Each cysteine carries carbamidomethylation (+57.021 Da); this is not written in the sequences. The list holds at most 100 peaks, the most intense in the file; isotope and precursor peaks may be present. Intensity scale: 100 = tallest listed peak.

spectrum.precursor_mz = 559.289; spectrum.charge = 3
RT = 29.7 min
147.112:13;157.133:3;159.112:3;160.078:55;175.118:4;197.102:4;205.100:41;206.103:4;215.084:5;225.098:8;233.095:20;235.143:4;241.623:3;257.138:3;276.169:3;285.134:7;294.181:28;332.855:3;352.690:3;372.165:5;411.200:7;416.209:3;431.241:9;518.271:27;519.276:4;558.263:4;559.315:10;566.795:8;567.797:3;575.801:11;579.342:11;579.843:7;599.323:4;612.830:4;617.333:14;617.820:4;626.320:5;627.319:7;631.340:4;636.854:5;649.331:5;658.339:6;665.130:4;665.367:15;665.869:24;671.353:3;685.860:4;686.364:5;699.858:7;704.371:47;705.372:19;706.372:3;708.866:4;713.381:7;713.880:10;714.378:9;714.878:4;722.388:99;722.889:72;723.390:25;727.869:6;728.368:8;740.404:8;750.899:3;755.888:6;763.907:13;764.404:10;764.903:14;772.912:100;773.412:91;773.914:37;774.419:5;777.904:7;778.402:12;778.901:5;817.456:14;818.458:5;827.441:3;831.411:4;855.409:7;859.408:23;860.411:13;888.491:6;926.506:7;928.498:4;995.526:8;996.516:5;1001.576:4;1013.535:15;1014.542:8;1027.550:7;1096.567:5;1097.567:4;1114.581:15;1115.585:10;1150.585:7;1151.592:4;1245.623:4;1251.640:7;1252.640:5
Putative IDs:
* MTNGDRLAISVSHFK (near certain, 99%)
Bond coverage: 13 of 14
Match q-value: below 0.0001
Measured neutral mass: 1674.845 Da
Residues the ladder does not order: S10-V11
Fragment annotation:
- y1, 147.11
- int(SH-CO), 197.10
- a2, 205.10
- a2 13C, 206.10
- b2-H2O, 215.08
- int(SH), 225.10
- b2, 233.10
- int(HF-CO), 257.14
- y2-H2O, 276.17
- int(HF), 285.13
- y2, 294.18
- y6²⁺, 352.69
- int(SHF), 372.17
- int(SVSH), 411.20
- y3, 431.24
- y4, 518.27
- y4 13C, 519.28
- y10²⁺, 579.34
- y10²⁺ 13C, 579.84
- y5-H2O, 599.32
- y11²⁺, 636.85
- y12²⁺, 665.37
- y12²⁺ 13C, 665.87
- y6-H2O, 686.36
- y6, 704.37
- y6 13C, 705.37
- y6 13C2, 706.37
- y13-H2O²⁺, 713.38
- y13-NH3²⁺, 713.88
- y13-NH3²⁺ 13C, 714.38
- y13-NH3²⁺ 13C2, 714.88
- y13²⁺, 722.39
- y13²⁺ 13C, 722.89
- y13²⁺ 13C2, 723.39
- y14-H2O²⁺, 763.91
- y14-H2O²⁺ 13C, 764.40
- y14-H2O²⁺ 13C2, 764.90
- y14²⁺, 772.91
- y14²⁺ 13C, 773.41
- y14²⁺ 13C2, 773.91
- y14²⁺ 13C3, 774.42
- y7, 817.46
- y7 13C, 818.46
- a8, 831.41
- b8, 859.41
- b8 13C, 860.41
- y8, 888.49
- y9, 1001.58
- b12, 1245.62

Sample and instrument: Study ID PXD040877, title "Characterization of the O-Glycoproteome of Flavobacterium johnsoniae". The sample analysed here came from Flavobacterium johnsoniae UW101. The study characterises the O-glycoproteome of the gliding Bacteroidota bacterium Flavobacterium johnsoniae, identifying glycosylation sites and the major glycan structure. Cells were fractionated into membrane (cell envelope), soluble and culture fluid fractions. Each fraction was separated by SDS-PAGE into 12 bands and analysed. Digestion protease: trypsin. The mass spectrometer was Orbitrap Fusion Lumos.